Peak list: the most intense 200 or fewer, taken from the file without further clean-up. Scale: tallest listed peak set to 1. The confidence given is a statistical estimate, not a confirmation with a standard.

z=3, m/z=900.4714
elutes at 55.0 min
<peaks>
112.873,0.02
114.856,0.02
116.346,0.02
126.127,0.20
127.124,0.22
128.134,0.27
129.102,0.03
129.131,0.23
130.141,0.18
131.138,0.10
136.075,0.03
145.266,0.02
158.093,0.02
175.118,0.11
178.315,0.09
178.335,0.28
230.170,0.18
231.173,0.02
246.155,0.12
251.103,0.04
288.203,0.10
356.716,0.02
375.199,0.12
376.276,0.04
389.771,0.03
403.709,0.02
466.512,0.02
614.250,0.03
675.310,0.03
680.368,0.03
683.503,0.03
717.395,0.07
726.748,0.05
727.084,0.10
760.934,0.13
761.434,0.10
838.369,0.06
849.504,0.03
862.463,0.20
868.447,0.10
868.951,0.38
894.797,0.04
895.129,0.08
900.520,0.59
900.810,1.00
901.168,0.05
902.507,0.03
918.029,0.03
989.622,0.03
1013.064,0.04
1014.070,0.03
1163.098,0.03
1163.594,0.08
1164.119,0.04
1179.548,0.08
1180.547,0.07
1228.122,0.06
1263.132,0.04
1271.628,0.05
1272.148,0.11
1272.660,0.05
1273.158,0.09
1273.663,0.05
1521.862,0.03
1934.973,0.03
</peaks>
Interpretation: DYQDNK(tmt)ADVILK(tmt)YNADEAR, probability 0.85
Mods: a TMT 6/10/11-plex tag on K6 and a TMT 6/10/11-plex tag on K12
Calculated mass: 2698.3968 Da
Residues whose order the peaks leave open: D1-D8, V9-K12, N14-D16
Fragment matches:
- y1, 175.118
- y2, 246.155
- y3, 375.199
- y6, 675.310
- y7, 838.369
- y11++, 760.934
- b8, 1179.548
- b13++, 1013.064
- b16++, 1163.098
- b18++, 1263.132
- y1-NH3, 158.093
- a2, 251.103
- precursor-NH3+++, 894.797
- int VILK(tmt), 683.503
- Y immonium, 136.075
- intact tag, 230.170
- reporter, 126.127
- reporter, 127.124
- reporter, 128.134
- reporter, 129.131
- reporter, 130.141
- reporter, 131.138
- intact tag isotope, 231.173
- y11++ isotope, 761.434
- precursor-NH3+++ isotope, 895.129
- b16++ isotope, 1163.594
- b8 isotope, 1180.547

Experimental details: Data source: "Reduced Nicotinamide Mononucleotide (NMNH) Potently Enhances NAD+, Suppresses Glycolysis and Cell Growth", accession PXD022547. Species of origin: Homo sapiens. Proteins extracted in 8 M urea, reduced, alkylated, trypsin digested 14 h, TMT sixplex labelled, pooled, desalted, HPLC fractionated; nano-LC-MS/MS on Orbitrap Fusion Lumos in data-dependent acquisition. Sample details: material: cultured cells. Proteolysis: trypsin. Instrument used: Orbitrap Fusion Lumos. Fragmentation used: HCD.